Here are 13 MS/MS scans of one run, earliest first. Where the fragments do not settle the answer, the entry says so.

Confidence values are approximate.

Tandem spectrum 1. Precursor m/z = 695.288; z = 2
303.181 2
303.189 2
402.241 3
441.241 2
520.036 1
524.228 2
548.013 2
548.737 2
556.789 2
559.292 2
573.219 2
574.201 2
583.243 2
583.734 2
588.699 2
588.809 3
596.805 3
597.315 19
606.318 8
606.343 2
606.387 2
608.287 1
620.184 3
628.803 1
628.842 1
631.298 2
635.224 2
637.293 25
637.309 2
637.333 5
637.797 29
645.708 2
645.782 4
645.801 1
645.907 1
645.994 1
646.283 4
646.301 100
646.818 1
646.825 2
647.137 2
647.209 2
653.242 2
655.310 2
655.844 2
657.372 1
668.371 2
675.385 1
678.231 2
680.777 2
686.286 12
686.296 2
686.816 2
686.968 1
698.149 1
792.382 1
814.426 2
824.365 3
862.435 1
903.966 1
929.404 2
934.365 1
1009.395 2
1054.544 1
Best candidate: SHRSS[Phospho]VSS[Phospho]VGAR
How sure: very low
Other possibilities: SHRSS[Phospho]VS[Phospho]SVGAR, very low; S[Phospho]HRSSVSS[Phospho]VGAR, very low; S[Phospho]HRSSVS[Phospho]SVGAR, very low
Positional isomers that this scan does not fully resolve.
Neutral mass: 1388.561 Da
Assignments (first sequence): 303.181 y3 | 402.241 y4 | 583.243 y10++ | 635.224 b5 | 646.301 precursor-H3PO4++ | 657.372 y7-H3PO4 | 686.286 precursor-H2O++ | 824.365 y8-H3PO4 | 1009.395 y9

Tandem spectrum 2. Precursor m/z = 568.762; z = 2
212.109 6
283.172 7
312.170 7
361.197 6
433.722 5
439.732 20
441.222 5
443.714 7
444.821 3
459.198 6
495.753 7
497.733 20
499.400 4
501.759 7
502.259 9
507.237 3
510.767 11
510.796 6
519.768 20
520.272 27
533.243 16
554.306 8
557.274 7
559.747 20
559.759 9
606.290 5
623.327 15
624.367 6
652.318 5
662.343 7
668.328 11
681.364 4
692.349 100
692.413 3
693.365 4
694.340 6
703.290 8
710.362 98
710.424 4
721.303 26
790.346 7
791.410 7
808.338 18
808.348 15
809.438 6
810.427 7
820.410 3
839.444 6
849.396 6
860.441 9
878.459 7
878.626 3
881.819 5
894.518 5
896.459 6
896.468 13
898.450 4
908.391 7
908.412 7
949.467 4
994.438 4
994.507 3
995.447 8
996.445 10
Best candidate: AASVSS[Phospho]LHER
How sure: very high
Formula: C43H74N15O19P; Protein's organism: Homo sapiens; Neutral mass: 1135.509 Da; Order not fixed by the main ion series: S3-V4, H8-R10
Assignments: 312.170 y5-H3PO4++ | 441.222 y3 | 519.768 precursor-H3PO4++ | 533.243 y9++ | 554.306 y4 | 559.759 precursor-H2O++ | 623.327 y5-H3PO4 | 703.290 y5-H2O | 710.362 y6-H3PO4 | 721.303 y5 | 808.338 y6 | 896.459 y8-H3PO4 | 994.438 y8

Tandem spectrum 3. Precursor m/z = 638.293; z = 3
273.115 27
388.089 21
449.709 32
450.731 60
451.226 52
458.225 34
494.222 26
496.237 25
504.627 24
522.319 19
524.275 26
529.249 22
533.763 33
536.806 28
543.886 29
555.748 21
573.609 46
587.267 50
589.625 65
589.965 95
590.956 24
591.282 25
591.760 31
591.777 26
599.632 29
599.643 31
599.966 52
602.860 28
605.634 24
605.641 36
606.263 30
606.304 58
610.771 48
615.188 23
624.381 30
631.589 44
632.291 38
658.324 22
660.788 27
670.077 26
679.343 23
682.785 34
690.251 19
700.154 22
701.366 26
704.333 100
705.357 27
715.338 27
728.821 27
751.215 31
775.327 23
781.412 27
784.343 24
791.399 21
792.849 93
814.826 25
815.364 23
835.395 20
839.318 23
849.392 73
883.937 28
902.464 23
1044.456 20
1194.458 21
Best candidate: SQLGAHHTT[Phospho]PVGDGAAGTR
How sure: low
Other possibilities: SQLGAHHT[Phospho]TPVGDGAAGTR, low
Positional isomers that this scan does not fully resolve.
Protein's organism: Homo sapiens; Neutral mass: 1911.857 Da
Assignments (first sequence): 450.731 y10++ | 458.225 b9-H3PO4++ | 591.760 y12++ | 605.634 precursor-H3PO4+++ | 632.291 precursor-H2O+++ | 682.785 b13-NH3++ | 704.333 y8 | 728.821 y14++ | 784.343 y16-NH3++ | 792.849 y16++ | 849.392 y17++

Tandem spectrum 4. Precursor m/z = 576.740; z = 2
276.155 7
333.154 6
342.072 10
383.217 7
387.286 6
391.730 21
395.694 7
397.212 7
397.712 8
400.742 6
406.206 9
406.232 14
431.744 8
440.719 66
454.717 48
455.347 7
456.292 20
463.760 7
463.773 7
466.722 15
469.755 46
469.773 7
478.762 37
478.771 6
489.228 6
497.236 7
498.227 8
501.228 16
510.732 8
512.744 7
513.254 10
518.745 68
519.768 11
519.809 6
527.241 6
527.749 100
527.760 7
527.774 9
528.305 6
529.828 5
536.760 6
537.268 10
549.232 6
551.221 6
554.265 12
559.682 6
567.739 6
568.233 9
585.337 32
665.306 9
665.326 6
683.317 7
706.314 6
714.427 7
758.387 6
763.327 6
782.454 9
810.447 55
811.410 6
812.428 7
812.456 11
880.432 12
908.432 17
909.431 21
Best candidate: SSS[Phospho]KES[Phospho]LVR
How sure: high
Other possibilities: SS[Phospho]SKES[Phospho]LVR, very low; S[Phospho]SSKES[Phospho]LVR, very low
Positional isomers that this scan does not fully resolve.
Formula: C40H75N13O22P2; Protein's organism: Homo sapiens; Neutral mass: 1151.465 Da; Order not fixed by the main ion series: S1-S3, S6-R9
Assignments (first sequence): 333.154 y5-H2O++ | 342.072 b3 | 406.206 y6++ | 440.719 y7-H3PO4++ | 456.292 y4-H3PO4 | 501.228 b5-H3PO4 | 527.749 precursor-H3PO4++ | 554.265 y4 | 567.739 precursor-H2O++ | 568.233 precursor-NH3++ | 585.337 y5-H3PO4 | 665.306 y5-H2O | 683.317 y5 | 811.410 y6 | 880.432 y7-H3PO4

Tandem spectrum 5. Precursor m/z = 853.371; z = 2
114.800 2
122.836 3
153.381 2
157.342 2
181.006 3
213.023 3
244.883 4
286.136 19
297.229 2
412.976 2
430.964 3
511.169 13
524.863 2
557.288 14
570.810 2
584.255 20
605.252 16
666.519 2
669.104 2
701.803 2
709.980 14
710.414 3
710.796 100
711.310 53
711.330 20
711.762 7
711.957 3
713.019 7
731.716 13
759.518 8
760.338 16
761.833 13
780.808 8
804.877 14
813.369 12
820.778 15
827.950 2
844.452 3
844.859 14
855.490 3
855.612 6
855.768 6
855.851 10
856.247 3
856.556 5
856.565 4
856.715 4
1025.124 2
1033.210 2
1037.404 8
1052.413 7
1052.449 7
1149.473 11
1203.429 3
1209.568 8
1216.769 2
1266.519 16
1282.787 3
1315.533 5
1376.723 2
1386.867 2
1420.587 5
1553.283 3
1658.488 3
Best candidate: GEVPGGSAHY[Phospho]GGPSPEK
How sure: low
Neutral mass: 1704.727 Da
Assignments: 286.136 b3 | 557.288 y5 | 605.252 y11++ | 701.803 y14-H2O++ | 710.796 y14++ | 760.338 y15++ | 844.859 precursor-NH3++ | 1266.519 y12 | 1315.533 b14-H2O | 1420.587 y14

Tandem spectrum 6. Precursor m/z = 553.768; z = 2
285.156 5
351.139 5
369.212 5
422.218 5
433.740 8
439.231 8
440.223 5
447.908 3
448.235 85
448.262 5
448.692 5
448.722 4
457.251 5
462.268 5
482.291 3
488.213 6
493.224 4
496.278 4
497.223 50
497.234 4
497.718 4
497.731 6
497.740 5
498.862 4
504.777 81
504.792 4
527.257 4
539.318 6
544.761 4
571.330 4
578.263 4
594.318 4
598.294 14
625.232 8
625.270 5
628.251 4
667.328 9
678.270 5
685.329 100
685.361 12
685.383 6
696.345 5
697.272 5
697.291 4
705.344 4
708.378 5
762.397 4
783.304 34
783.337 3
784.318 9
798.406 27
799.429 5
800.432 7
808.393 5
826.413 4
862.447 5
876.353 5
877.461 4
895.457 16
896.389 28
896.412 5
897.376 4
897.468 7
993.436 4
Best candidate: LPISASHS[Phospho]SK
How sure: low
Other possibilities: LPISASHSS[Phospho]K, low; LPISAS[Phospho]HSSK, very low
Positional isomers that this scan does not fully resolve.
Protein's organism: Homo sapiens; Neutral mass: 1105.521 Da
Assignments (first sequence): 369.212 int(PISA) | 440.223 y4-H3PO4 | 448.235 y9-H3PO4++ | 448.692 y8++ | 482.291 b5 | 488.213 y9-H2O++ | 497.223 y9++ | 504.777 precursor-H3PO4++ | 527.257 y5-H3PO4 | 544.761 precursor-H2O++ | 598.294 y6-H3PO4 | 625.232 y5 | 678.270 y6-H2O | 685.329 y7-H3PO4 | 783.304 y7 | 798.406 y8-H3PO4 | 862.447 b9-H3PO4 | 895.457 y9-H3PO4 | 896.389 y8 | 993.436 y9

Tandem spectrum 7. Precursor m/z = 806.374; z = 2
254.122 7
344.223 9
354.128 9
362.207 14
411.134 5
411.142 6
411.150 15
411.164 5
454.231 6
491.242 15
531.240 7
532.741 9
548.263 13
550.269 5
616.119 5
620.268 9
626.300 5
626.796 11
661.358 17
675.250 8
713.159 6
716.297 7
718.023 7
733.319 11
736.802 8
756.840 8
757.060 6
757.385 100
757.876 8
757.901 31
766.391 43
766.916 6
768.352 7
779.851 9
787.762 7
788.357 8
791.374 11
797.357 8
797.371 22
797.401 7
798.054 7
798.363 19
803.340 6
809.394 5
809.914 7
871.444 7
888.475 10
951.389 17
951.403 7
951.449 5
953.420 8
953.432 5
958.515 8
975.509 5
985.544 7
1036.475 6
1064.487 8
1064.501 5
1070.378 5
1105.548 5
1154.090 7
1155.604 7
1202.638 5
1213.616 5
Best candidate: SRS[Phospho]PESQVIGENTK
How sure: moderate
Other possibilities: S[Phospho]RSPESQVIGENTK, very low
Positional isomers that this scan does not fully resolve.
Protein's organism: Homo sapiens; Neutral mass: 1610.733 Da
Assignments (first sequence): 362.207 y3 | 411.142 b3 | 491.242 y4 | 531.240 y5-NH3 | 532.741 b9++ | 548.263 y5 | 626.300 b6-H3PO4 | 661.358 y6 | 733.319 b13++ | 757.385 precursor-H3PO4++ | 797.371 precursor-H2O++ | 871.444 y8-NH3 | 888.475 y8 | 951.389 b8 | 975.509 y9 | 1036.475 a9 | 1064.487 b9

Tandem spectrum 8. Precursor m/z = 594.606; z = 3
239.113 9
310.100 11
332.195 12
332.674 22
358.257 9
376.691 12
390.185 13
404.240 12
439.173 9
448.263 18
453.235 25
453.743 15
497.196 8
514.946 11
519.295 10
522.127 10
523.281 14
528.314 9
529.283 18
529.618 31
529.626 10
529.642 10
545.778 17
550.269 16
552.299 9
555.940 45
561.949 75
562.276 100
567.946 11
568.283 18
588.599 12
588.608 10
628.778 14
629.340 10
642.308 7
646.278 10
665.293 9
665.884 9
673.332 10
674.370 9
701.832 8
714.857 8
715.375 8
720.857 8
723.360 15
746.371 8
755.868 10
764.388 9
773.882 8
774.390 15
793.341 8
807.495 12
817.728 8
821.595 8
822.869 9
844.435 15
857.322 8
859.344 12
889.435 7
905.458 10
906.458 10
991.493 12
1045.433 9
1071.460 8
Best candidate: HTTSVSPS[Phospho]PAGRS[Phospho]PLK
How sure: low
Other possibilities: HTTSVS[Phospho]PSPAGRS[Phospho]PLK, low
Positional isomers that this scan does not fully resolve.
Protein's organism: Homo sapiens; Neutral mass: 1780.796 Da
Assignments (first sequence): 239.113 b2 | 390.185 b8-H3PO4++ | 404.240 y8-H3PO4++ | 439.173 b8++ | 453.235 y8++ | 561.949 precursor-H3PO4+++ | 588.599 precursor-H2O+++ | 628.778 y11++ | 723.360 y14-H3PO4++ | 773.882 y15-H3PO4++ | 822.869 y15++ | 905.458 y8 | 906.458 y8 isotope | 1045.433 b10

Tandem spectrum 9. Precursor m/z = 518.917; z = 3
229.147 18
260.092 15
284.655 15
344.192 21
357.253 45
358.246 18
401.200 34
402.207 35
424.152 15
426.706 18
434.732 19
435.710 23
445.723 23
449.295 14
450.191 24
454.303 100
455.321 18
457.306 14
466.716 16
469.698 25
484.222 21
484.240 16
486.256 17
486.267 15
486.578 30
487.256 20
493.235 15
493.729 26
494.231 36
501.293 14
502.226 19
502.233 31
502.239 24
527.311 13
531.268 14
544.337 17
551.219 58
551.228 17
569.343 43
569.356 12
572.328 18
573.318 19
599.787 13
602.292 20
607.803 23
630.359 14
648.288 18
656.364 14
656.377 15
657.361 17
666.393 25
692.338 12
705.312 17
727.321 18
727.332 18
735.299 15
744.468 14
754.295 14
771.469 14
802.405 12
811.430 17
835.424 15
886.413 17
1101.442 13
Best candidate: RKFS[Phospho]AGGDSDPPLK
How sure: high
Formula: C64H104N19O24P; Protein's organism: Homo sapiens; Neutral mass: 1553.729 Da; Order not fixed by the main ion series: R1-G6, G7-D8, S9-D10, P12-K14
Assignments: 357.253 y3 | 401.200 b8-H3PO4++ | 450.191 b8++ | 454.303 y4 | 486.256 precursor-H3PO4+++ | 501.293 b4-H3PO4 | 502.233 b10-H3PO4++ | 551.219 b10++ | 572.328 b5-H3PO4 | 656.364 y6 | 727.332 b6 | 1101.442 b10

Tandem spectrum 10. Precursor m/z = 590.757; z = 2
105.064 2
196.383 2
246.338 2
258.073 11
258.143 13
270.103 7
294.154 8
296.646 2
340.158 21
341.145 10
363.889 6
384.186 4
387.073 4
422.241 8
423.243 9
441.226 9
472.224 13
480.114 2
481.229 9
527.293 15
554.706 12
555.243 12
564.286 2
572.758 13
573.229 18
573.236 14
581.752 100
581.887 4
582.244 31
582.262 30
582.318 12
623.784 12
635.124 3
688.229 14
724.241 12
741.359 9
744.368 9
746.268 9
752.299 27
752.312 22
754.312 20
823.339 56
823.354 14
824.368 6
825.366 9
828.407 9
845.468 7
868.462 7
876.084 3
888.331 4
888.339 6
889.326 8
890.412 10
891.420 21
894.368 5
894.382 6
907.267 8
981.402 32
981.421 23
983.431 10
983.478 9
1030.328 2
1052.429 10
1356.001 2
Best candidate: QASAASY[Phospho]FQK
How sure: very high
Formula: C49H74N13O19P; Protein's organism: Homo sapiens; Neutral mass: 1179.499 Da; Order not fixed by the main ion series: S6-Y7, F8-K10
Assignments: 258.143 y2-NH3 | 270.103 b3-NH3 | 340.158 b4-H2O | 341.145 b4-NH3 | 422.241 y3 | 581.752 precursor-H2O++ | 582.244 precursor-NH3++ | 752.299 y5 | 823.339 y6 | 888.331 b8-H2O | 889.326 b8-NH3 | 894.382 y7 | 981.402 y8 | 1052.429 y9

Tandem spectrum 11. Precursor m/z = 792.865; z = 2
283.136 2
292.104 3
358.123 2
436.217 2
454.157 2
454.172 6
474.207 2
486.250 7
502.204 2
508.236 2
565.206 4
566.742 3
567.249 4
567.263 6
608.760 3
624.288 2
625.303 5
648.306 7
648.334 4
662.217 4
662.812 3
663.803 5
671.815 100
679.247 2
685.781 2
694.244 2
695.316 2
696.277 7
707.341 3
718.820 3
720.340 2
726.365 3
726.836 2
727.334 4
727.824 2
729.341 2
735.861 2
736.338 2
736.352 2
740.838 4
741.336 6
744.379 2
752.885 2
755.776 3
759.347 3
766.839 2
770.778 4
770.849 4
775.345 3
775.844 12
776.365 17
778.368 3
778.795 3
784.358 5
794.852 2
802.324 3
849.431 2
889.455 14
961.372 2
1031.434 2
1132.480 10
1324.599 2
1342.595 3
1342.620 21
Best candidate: NQPIY[Phospho]IQYSNHK
How sure: high
Formula: C68H102N19O23P; Protein's organism: Homo sapiens; Neutral mass: 1583.715 Da; Order not fixed by the main ion series: N1-Q2, P3-I4, Y8-K12
Assignments: 436.217 b4-NH3 | 454.172 int(PIY[Phospho]) | 502.204 int(YSNH) | 566.742 y8++ | 648.306 y5 | 662.812 y10-H2O++ | 671.815 y10++ | 679.247 b5-NH3 | 695.316 int(PIY[Phospho]IQ) | 696.277 b5 | 726.836 y11-H2O++ | 727.334 y11-NH3++ | 759.347 y6-NH3 | 776.365 y6 | 784.358 precursor-NH3++ | 889.455 y7 | 1132.480 y8 | 1324.599 y10-H2O | 1342.620 y10

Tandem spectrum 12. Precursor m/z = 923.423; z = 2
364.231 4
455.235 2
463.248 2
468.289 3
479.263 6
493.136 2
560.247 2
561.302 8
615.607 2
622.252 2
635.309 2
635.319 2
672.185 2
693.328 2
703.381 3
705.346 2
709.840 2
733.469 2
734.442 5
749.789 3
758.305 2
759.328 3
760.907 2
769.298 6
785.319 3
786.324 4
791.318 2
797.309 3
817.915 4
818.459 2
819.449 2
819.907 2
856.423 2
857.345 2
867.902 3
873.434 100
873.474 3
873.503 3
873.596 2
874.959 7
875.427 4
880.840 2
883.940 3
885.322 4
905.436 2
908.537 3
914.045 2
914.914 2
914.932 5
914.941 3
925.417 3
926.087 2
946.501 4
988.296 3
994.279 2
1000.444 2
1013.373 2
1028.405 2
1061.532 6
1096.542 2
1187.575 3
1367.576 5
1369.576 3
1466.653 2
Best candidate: IHIDPEIQDGS[Phospho]PTTSR
How sure: very high
Formula: C74H121N22O31P; Protein's organism: Homo sapiens; Neutral mass: 1844.831 Da; Order not fixed by the main ion series: I1-I3, P5-E6, G10-S11, P12-R16
Assignments: 364.231 b3 | 479.263 b4 | 561.302 y5 | 635.309 y12-H3PO4++ | 693.328 b13-H3PO4++ | 705.346 b6 | 785.319 y7 | 914.914 precursor-NH3++ | 946.501 b8 | 1028.405 y9 | 1061.532 b9 | 1187.575 b11-H3PO4 | 1367.576 y12

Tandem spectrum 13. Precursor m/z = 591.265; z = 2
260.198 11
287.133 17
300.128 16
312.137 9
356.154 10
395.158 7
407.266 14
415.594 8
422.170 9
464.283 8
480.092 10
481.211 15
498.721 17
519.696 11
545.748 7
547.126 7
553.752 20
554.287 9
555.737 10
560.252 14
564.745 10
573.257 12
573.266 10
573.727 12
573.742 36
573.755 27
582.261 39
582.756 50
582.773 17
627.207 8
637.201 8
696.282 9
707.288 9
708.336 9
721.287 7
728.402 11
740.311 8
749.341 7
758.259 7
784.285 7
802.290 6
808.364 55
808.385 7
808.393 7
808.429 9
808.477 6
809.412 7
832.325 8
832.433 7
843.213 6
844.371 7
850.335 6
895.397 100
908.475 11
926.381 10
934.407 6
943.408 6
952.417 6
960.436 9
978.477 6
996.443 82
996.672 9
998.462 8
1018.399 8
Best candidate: GQTSTY[Phospho]GFLK
How sure: very high
Formula: C50H77N12O19P; Protein's organism: Homo sapiens; Neutral mass: 1180.515 Da; Order not fixed by the main ion series: G1-Q2, T5-Y6, L9-K10
Assignments: 260.198 y2 | 287.133 b3 | 356.154 b4-H2O | 407.266 y3 | 464.283 y4 | 498.721 y8++ | 553.752 y9-H2O++ | 582.261 precursor-H2O++ | 582.756 precursor-NH3++ | 808.364 y6 | 895.397 y7 | 996.443 y8 | 1018.399 b9-NH3

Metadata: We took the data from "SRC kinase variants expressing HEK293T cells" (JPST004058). The biological material was derived from Homo sapiens. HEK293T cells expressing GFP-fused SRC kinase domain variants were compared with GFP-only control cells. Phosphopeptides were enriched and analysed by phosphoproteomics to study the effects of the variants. Sample details: strain: HEK293T; material: cell lysate; extract: TiO2 phosphopeptide enrichment. The protein sample was treated with trypsin for digestion.